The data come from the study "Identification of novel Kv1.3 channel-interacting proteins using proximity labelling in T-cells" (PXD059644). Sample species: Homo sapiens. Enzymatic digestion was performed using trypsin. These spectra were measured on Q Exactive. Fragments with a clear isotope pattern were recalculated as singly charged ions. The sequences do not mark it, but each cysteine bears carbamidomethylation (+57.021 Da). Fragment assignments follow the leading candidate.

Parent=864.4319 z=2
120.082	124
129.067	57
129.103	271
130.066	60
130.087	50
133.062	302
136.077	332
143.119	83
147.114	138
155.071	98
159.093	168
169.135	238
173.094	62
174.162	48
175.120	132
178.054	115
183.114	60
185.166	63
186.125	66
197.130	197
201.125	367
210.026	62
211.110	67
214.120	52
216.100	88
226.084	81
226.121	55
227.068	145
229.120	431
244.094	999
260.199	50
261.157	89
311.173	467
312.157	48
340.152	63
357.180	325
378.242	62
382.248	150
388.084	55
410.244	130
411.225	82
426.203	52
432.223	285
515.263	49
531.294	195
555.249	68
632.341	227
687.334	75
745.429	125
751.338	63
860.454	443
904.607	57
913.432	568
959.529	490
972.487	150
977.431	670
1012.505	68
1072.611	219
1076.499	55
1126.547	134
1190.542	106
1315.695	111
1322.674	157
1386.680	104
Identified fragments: 147.11 y1; 751.34 y6; 977.43 y8; 1076.50 y9; 1190.54 y10; 229.12 b2; 129.10 y1-H2O; 130.09 y1-NH3; 687.33 y6-CH4SO; 913.43 y8-CH4SO; 1012.51 y9-CH4SO; 1126.55 y10-CH4SO; 1322.67 y12-CH4SO; 211.11 b2-H2O; 959.53 b9-H2O; 201.13 a2; 311.17 int. PVN; 410.24 int. PVNV; 426.20 int. PEAQ
Leading candidate: EVIPVNVPEAQEEM[Oxidation]K, firm, 99%
Mass error: +2.6 ppm
Share of listed intensity explained: 40%
Bond coverage: 6 of 14
Species: Homo sapiens
Residues whose order the peaks leave open: E1-V2, I3-V5, P8-E9, A10-M14